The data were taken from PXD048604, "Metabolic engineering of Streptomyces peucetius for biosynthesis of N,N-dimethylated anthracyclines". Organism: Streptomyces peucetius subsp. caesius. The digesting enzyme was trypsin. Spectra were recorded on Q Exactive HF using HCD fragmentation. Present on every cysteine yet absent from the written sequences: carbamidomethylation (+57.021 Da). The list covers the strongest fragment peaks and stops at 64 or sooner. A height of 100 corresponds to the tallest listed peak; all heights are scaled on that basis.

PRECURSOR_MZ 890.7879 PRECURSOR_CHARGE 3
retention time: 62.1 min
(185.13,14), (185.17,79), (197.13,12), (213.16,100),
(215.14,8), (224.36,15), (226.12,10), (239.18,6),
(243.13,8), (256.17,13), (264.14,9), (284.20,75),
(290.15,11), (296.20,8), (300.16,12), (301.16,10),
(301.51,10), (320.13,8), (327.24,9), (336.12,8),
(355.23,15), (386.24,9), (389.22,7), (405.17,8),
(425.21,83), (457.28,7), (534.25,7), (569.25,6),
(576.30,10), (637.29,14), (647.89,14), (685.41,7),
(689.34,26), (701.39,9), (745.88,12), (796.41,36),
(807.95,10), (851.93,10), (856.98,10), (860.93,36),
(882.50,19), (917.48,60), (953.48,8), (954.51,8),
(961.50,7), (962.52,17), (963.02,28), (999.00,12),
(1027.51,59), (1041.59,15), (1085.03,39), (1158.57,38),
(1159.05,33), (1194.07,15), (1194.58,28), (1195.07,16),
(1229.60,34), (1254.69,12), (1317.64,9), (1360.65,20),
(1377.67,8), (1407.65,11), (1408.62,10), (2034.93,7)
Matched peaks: 213.16 b2, 425.21 y3, 185.17 a2, 284.20 b3, 917.48 y16^2, 1027.51 y18^2, 1085.03 y19^2, 1158.57 y20^2, 860.93 y15^2, 796.41 y14^2, 1229.60 y22^2, 1194.58 y21^2 13C, 689.34 y12^2, 1360.65 y12-17, 355.23 b4, 1194.07 y21^2, 637.29 y5, 185.13 internal LA, 256.17 internal LAA, 999.00 y17^2, 745.88 y13^2, 197.13 internal TL-18, 290.15 internal AAF, 851.93 y15-18^2, 576.30 y10^2, 327.24 a4, 215.14 internal TL, 1377.67 y12, 320.13 internal FDG, 336.12 internal DGY, 405.17 internal AAFD, 243.13 internal LE
Peptide call: VLAAFDGYLETLPESSLARPDSYR, 0.99
Modifications: none
Molecular formula: C120H184N30O39
Calculated monoisotopic mass: 2669.3337 Da
Precursor error: +3.1 ppm
Explained intensity: 71%
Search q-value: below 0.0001
From protein: DUF2252 domain-containing protein (OGH68_09000, A0ABY6I3P8)
Organism: Streptomyces peucetius